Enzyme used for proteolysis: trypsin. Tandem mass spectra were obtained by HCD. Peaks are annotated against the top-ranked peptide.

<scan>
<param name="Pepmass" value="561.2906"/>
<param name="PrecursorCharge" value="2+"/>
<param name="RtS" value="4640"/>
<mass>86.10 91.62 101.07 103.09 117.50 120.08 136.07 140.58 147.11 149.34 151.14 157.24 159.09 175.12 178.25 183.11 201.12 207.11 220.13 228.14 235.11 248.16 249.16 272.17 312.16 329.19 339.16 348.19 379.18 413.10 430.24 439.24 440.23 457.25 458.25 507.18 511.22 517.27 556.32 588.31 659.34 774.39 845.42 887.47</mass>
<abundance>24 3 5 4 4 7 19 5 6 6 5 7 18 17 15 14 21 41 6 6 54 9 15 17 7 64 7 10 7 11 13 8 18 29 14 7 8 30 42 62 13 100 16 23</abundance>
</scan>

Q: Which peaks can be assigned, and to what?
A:
| m/z | ion |
|---|---|
| 175.12 | y1 +R |
| 272.17 | y2 +P |
| 430.24 | y4 +GT |
| 517.27 | y5 +S |
| 588.31 | y6 +A |
| 774.39 | y7 +W |
| 887.47 | y8 +I |
| 235.11 | b2 +AY |
| 348.19 | b3 +I |
| 379.18 | y7-NH3^2+ |
| 207.11 | a2 |
| 86.10 | imm(L/I) |
| 136.07 | imm(Y) |
| 159.09 | imm(W) |

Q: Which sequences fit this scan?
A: AYIWASGTPR (prob. 0.99)

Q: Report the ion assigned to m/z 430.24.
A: m/z 430.24 is labelled y4, which refers to the last 4 residues (GTPR), charge 1+.